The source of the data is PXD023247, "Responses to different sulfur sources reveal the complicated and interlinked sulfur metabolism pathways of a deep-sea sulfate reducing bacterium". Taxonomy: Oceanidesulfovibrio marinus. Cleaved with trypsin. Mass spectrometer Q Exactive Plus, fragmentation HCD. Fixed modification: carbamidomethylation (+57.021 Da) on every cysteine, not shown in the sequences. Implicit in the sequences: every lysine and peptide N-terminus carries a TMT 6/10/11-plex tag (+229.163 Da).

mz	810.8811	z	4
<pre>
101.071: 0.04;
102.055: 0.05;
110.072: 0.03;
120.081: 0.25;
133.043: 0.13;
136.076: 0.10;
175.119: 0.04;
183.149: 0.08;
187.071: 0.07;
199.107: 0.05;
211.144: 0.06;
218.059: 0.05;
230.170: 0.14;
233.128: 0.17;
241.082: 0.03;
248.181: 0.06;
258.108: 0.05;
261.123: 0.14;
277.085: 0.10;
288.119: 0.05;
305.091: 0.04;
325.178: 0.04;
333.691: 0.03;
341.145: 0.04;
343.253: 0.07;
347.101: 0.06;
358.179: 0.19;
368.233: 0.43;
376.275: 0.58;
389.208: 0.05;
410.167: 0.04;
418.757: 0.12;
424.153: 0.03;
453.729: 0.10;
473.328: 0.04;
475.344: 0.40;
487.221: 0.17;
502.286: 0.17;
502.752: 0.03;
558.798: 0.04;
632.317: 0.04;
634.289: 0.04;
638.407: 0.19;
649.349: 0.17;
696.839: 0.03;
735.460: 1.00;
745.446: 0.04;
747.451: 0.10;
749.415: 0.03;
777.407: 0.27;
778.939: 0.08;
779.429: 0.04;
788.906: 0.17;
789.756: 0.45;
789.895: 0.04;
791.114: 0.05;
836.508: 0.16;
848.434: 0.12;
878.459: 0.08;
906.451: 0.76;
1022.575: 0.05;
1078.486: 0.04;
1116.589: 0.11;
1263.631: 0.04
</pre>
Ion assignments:
imm(Q) 101.071
imm(E) 102.055
imm(F) 120.081
imm(C(cam)) 133.043
imm(Y) 136.076
PL-CO internal 183.149
GE internal 187.071
TP internal 199.107
PL internal 211.144
GC internal 218.059
tag ion 230.170
PY-CO internal 233.128
QE internal 258.108
PY internal 261.123
M(ox)E internal 277.085
GET internal 288.119
CSG internal 305.091
CGE internal 347.101
PLM(ox) internal 358.179
y(4)++ 368.233
y(1) 376.275
y(5)++ 418.757
M(ox)EF internal 424.153
y(2) 475.344
EPLM(ox) internal 487.221
b(3) 502.286
PLM(ox)EF internal 634.289
y(3) 638.407
b(4) 649.349
y(4) 735.460
a(5) 749.415
b(5) 777.407
y(5) 836.508
a(6) 878.459
b(6) 906.451
y(7) 1022.575
b(8) 1116.589
b(9) 1263.631
Match: GSQFQEPLM(ox)EFSGACSGCGETPYVK (very high)
Mods: oxidation on M9
Molecular formula: C134[13C]8H216N32[15N]2O46S3
Calculated mass: 3239.4979 Da
Precursor mass error: -0.8 ppm
Explained intensity: 78%
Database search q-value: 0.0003
Taxon: Oceanidesulfovibrio marinus
Precursor neutral mass: 3239.495 Da